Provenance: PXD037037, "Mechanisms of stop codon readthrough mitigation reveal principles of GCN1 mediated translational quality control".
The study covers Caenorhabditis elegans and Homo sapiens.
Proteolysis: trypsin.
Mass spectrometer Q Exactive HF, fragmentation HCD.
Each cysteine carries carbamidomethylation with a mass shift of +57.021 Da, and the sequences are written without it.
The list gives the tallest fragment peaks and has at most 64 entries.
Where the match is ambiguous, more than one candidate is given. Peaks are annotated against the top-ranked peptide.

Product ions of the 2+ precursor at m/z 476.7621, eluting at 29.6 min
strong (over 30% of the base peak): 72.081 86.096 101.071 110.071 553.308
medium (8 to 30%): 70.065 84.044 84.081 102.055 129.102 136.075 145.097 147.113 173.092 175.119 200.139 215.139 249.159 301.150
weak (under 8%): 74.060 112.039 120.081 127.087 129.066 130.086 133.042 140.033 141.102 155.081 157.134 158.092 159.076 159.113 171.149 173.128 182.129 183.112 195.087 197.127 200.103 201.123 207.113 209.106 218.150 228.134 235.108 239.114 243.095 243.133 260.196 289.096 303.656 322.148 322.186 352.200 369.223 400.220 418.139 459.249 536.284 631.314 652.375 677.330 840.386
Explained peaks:
- imm P, 70.065
- imm V, 72.081
- a1, 74.060
- imm Q-NH3, 84.044
- imm Q, 101.071
- a2, 145.097
- b2-H2O, 155.081
- y1-NH3, 158.092
- b2, 173.092
- y1, 175.119
- b3, 301.150
- y3-NH3, 352.200
- y3, 369.223
- b4, 400.220
- y5-NH3, 536.284
- y5, 553.308
- y6, 652.375
Possible sequences: {"TAQVPSPPR": "99%"}
Mods: none | Precursor mass error: -4.3 ppm | Intensity explained: 37% | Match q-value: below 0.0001 | From protein: Apoptotic chromatin condensation inducer in the nucleus (ACIN1, Q9UKV3) | Protein positions: 999-1007 | Precursor neutral mass: 951.510 Da